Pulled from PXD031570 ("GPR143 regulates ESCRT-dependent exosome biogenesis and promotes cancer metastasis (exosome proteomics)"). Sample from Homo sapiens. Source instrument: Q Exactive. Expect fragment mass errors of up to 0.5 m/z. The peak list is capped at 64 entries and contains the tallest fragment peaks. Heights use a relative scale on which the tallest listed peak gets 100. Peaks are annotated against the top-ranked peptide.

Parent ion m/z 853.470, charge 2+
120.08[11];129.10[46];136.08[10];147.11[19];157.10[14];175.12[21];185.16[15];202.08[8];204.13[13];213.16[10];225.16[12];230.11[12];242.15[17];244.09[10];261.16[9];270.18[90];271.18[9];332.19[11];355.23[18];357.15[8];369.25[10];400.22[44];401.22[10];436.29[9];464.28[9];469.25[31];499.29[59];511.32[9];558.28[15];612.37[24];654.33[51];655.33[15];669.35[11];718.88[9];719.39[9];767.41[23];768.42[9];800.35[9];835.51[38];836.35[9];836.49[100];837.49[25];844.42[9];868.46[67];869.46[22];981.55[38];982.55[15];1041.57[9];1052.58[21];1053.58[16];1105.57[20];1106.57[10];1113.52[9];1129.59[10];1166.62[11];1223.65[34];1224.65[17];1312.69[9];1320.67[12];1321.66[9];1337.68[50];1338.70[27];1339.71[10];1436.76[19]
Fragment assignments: none made
Hits: unknown
Neutral mass: 1704.925 Da